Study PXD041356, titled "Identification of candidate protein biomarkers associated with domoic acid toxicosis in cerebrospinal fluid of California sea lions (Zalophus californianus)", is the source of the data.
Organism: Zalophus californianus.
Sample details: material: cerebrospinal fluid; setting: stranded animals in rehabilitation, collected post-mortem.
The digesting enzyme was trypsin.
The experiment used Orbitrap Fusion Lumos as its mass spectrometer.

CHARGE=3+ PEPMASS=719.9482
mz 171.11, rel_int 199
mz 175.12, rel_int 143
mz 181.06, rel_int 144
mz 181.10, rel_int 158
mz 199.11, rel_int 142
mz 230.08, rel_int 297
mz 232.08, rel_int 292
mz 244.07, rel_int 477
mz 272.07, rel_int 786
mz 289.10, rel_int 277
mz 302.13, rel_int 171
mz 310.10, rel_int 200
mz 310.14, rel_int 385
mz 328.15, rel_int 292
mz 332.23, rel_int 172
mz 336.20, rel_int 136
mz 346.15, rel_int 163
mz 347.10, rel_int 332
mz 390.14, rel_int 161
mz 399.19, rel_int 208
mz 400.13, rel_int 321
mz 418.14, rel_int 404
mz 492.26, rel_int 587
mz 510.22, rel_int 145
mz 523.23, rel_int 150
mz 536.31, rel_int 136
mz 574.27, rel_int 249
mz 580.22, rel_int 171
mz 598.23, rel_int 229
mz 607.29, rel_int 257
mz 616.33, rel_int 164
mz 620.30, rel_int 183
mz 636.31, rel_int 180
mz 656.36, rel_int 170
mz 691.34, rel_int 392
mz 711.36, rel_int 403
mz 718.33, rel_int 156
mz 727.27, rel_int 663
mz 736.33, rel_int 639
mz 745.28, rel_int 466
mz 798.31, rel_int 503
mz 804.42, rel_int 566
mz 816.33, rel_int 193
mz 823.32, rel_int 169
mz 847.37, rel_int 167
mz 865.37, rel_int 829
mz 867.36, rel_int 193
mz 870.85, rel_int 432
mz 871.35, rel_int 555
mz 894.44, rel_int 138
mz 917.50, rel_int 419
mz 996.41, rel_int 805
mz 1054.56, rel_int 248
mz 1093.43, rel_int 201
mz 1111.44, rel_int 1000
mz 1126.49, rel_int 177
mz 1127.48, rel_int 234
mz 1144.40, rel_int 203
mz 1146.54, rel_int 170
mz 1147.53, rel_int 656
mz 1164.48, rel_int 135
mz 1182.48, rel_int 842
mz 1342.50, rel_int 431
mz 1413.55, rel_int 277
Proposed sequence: QC(cam)EPTEAC(cam)ADMEEDC(cam)GKK
Posterior probability: 99%
Competing matches: none close
Precursor mass error: +5.0 ppm
Intensity explained: 66%
Cleavages seen: 12 of 17
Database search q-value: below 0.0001
Protein match: Complement component C9 (C9, A0A6J2E5S3)
Organism: Zalophus californianus
Measured neutral mass: 2156.823 Da
Residues the ladder does not order: Q1-C2, P4-E6, G16-K18
Explained peaks: y3 +GKK (332.23), y4 +C(cam) (492.26), y5 +D (607.29), y6 +E (736.33), y7 +E (865.37), y8 +M (996.41), y9 +D (1111.44), y10 +A (1182.48), y11 +C(cam) (1342.50), y12 +A (1413.55), y15++ +PTE (870.85), b2 +QC(cam) (289.10), b3 +E (418.14), b6 +PTE (745.28), b7 +A (816.33), y7-H2O (847.37), y9-H2O (1093.43), b2-NH3 (272.07), b3-H2O (400.13), b5-H2O (598.23), b6-H2O (727.27), b7-H2O (798.31), b10-H2O (1144.40), internal PT-CO (171.11), internal PT-H2O (181.10), internal PT (199.11), internal AC(cam) (232.08), internal TEA (302.13), internal EPT-H2O (310.14), internal EPT (328.15), internal C(cam)GK (346.15), internal C(cam)AD (347.10), internal MEE (390.14), internal PTEA (399.19), y15++ M+1 (871.35)
Likely co-fragmented peptide: EQQHLLASAETGR, 2+, precursor 720.37. Ions: y1 (175.12), b4 (523.23), y6 (620.30), b5 (636.31), y7 (691.34), y8 (804.42), y9 (917.50), y10 (1054.56)